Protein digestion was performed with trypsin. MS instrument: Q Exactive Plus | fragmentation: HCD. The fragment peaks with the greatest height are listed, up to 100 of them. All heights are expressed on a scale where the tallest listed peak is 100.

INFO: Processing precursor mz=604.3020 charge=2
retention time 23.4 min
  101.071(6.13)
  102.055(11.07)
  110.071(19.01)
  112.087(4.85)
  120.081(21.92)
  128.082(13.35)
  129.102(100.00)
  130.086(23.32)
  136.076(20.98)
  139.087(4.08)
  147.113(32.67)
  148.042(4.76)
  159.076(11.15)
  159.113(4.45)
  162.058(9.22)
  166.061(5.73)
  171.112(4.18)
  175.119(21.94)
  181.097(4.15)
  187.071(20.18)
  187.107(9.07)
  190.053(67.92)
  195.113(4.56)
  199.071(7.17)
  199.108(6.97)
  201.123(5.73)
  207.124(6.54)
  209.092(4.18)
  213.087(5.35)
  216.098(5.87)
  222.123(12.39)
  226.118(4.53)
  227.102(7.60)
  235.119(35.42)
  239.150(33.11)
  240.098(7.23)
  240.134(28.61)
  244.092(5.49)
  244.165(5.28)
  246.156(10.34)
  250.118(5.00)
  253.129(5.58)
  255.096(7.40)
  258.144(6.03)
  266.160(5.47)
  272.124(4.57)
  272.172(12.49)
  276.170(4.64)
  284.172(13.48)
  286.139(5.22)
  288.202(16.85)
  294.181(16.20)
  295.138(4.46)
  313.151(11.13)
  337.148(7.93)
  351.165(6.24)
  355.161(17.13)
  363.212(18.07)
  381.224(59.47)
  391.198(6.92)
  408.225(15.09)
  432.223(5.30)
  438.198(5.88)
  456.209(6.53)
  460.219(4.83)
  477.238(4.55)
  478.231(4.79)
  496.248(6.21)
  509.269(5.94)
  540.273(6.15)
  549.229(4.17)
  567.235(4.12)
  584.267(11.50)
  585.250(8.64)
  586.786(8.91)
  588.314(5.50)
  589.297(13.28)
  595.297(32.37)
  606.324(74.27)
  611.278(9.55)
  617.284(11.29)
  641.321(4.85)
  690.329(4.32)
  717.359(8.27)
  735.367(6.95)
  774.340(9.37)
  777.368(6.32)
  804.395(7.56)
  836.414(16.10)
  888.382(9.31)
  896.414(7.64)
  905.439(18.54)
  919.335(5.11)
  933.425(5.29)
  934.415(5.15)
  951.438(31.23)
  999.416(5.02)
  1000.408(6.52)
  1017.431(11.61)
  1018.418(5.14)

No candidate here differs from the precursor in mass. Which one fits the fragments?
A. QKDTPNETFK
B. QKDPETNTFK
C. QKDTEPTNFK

Choice C (QKDTEPTNFK).

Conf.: very strong
Annotation: 147.113 y1, 294.181 y2, 408.225 y3, 509.269 y4, 606.324 y5, 735.367 y6, 836.414 y7, 951.438 y8, 540.273 y9 2+, 129.102 y1-H2O, 130.086 y1-NH3, 276.170 y2-H2O, 391.198 y3-NH3, 588.314 y5-H2O, 589.297 y5-NH3, 717.359 y6-H2O, 933.425 y8-H2O, 934.415 y8-NH3, 239.150 b2-H2O, 240.134 b2-NH3, 355.161 b3-NH3, 456.209 b4-NH3, 584.267 b5-H2O, 585.250 b5-NH3, 896.414 b8-H2O, 101.071 a1, 595.297 precursor-H2O 2+, 295.138 internal PTN-H2O, 313.151 internal PTN, 460.219 internal PTNF, 102.055 immonium E, 120.081 immonium F